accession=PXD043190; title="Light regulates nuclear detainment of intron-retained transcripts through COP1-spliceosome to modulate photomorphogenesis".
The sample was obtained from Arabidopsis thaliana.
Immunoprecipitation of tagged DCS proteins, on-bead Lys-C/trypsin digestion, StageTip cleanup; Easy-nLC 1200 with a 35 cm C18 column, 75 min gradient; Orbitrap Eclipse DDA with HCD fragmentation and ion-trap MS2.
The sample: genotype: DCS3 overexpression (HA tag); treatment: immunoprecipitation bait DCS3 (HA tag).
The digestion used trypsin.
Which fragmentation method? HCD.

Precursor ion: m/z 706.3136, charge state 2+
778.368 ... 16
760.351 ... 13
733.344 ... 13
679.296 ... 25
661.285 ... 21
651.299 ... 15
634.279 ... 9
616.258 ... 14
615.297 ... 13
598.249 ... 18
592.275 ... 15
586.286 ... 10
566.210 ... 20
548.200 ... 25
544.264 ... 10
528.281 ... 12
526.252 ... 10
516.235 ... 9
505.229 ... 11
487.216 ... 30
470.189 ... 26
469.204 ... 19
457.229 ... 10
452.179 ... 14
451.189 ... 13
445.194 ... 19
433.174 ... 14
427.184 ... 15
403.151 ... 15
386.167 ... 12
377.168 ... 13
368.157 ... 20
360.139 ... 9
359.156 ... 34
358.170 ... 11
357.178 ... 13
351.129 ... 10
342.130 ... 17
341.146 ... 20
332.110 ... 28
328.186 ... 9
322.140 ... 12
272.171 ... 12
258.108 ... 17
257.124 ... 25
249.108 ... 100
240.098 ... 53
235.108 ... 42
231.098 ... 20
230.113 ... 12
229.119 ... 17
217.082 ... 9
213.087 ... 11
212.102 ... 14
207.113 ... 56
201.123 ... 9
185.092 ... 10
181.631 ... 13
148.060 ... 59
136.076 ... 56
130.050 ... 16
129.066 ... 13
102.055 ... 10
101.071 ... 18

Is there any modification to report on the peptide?
None.

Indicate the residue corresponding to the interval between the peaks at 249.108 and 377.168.
For a gap of 128.060, the match is glutamine (Q), with residue mass 128.059.

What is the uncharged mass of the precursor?
By the relation M = (m/z − 1.00728) × 2, M is 1410.613 Da.

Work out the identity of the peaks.
y1 +E 148.06, y2 +T 249.11, y3 +Q 377.17, y4 +Q 505.23, y5 +E 634.28, y6 +V 733.34, b2 +YA 235.11, b3 +S 322.14, b4 +E 451.19, b5 +D 566.21, b6 +L 679.30, b7 +V 778.37, y1-H2O 130.05, y2-H2O 231.10, y3-H2O 359.16, y3-NH3 360.14, y4-H2O 487.22, y5-H2O 616.26, b4-H2O 433.17, b5-H2O 548.20, b6-H2O 661.29, b7-H2O 760.35, a2 207.11, a6 651.30, internal DL-CO 201.12, internal QT-H2O 212.10, internal SE 217.08, internal DL 229.12, internal QT 230.11, internal EQ-H2O 240.10, internal QQ 257.12, internal EQ 258.11, internal DLV 328.19, internal SED 332.11, internal VEQ 357.18, internal EQQ-H2O 368.16, internal EQQ 386.17, internal SEDL 445.19, internal EDLV 457.23, imm. Q 101.07, imm. E 102.06, imm. Y 136.08

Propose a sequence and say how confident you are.
YASEDLVEQQTE
Estimated confidence: 99%

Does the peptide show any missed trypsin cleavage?
Zero missed sites.

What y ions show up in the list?
y1, y2, y3, y4, y5 and y6.